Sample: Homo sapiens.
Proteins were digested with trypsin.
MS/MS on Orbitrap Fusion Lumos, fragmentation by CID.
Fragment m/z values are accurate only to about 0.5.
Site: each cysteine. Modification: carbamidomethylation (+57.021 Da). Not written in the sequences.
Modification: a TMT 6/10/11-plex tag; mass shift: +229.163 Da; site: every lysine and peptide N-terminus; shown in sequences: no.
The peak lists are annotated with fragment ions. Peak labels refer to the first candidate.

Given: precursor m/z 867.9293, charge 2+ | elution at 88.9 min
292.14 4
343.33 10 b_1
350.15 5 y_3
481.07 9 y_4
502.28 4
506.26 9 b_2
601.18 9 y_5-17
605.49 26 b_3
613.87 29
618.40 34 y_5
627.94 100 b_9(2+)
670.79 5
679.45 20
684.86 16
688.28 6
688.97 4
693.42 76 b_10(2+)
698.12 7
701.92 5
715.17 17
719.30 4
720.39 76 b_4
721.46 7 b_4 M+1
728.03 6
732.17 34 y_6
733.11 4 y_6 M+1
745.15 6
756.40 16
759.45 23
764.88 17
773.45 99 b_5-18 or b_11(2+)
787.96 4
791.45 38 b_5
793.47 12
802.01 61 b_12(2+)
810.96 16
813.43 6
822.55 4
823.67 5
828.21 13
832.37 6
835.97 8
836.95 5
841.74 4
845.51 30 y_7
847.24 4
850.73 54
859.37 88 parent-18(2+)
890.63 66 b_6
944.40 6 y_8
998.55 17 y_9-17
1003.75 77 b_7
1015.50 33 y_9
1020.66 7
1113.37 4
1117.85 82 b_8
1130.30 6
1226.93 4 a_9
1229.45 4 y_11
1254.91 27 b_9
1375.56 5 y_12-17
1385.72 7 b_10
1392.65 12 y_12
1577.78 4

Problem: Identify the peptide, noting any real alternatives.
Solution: IYVDAVINHMCGN
P(correct): 99%

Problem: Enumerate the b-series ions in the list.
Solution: b1, b2, b3, b4, b5, b6, b7, b8, b9, b10 and b12.

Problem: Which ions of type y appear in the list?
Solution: y3, y4, y5, y6, y7, y8, y9, y11 and y12.